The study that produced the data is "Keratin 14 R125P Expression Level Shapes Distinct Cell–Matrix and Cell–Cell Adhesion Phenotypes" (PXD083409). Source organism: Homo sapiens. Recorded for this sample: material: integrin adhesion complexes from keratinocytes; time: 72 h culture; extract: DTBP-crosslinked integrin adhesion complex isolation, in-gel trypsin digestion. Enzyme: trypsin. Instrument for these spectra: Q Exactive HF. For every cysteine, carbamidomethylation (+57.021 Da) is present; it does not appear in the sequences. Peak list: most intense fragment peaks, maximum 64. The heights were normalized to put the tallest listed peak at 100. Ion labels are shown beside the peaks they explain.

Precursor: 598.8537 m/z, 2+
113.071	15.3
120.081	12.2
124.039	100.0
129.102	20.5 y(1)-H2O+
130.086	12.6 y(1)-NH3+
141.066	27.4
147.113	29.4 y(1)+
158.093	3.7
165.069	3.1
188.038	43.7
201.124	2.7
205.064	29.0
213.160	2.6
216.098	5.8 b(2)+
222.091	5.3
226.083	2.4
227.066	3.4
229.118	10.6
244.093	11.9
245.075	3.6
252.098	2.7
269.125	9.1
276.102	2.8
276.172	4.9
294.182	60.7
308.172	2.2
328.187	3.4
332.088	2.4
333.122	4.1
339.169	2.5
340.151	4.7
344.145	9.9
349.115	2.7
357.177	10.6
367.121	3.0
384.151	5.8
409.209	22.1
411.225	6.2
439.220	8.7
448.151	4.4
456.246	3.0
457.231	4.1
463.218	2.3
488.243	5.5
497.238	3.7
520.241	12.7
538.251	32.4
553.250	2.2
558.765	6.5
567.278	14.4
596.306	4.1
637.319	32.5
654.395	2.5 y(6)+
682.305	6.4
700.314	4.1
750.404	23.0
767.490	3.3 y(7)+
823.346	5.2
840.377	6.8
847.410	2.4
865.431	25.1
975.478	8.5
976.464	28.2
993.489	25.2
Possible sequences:
  TNTLLGHLISK, 90%
Modified residues: none
Formula: C53H93N15O16
From protein: Laminin subunit alpha-3 (LAMA3, Q16787)
Organism: Homo sapiens
Residues whose order the peaks leave open: T1-N2, T3-L4, G6-S10